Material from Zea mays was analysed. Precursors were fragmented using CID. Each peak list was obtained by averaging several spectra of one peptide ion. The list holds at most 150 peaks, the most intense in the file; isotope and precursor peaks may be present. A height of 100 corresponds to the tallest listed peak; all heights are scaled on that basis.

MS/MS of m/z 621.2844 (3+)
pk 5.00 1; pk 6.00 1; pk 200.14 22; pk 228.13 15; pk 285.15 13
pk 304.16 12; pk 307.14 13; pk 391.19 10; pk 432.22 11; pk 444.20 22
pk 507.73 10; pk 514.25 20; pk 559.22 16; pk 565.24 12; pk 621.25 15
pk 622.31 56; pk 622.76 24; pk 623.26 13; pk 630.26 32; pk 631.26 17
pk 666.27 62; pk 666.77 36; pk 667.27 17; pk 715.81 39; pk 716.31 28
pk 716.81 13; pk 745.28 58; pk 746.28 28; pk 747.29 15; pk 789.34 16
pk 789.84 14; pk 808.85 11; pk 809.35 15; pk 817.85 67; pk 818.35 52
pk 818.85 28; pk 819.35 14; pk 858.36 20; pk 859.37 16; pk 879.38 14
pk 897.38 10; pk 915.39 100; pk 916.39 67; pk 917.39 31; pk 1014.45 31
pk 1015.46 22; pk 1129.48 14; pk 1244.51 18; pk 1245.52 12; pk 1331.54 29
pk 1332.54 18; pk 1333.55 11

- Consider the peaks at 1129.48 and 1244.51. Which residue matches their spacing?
  The difference is 115.03, which corresponds to asparagine (N) with deamidation, residue mass 115.03.

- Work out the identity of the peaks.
  915.39: y8
817.85: y15²⁺
916.39: y8 isotope
666.27: y12²⁺
745.28: y6
818.35: y15²⁺ isotope
715.81: y13²⁺
666.77: y12²⁺ isotope
630.26: y5
1014.45: y9
917.39: y8 2nd isotope
1331.54: y12
818.85: y15²⁺ 2nd isotope
746.28: y6 isotope
716.31: y13²⁺ isotope
1015.46: y9 isotope
200.14: a2
444.20: y3
858.36: y7
514.25: b5-NH3
1244.51: y11
1332.54: y12 isotope
667.27: y12²⁺ 2nd isotope
631.26: y5 isotope
789.34: y14²⁺
559.22: y4
859.37: y7 isotope
228.13: b2
809.35: y15-H2O²⁺ isotope
747.29: y6 2nd isotope
1129.48: y10
819.35: y15²⁺ 3rd isotope
789.84: y14²⁺ isotope
307.14: y2
716.81: y13²⁺ 2nd isotope
285.15: b3
1245.52: y11 isotope
304.16: internal-GFV
565.24: y10²⁺
808.85: y15-H2O²⁺
1333.55: y12 2nd isotope
432.22: b4
897.38: y8-H2O
391.19: internal-GFVS
507.73: y9²⁺

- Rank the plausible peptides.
  * NIGFVSN(deam)DVGLDADHC(cam)K (99%)

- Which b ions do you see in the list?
  b2, b3 and b4.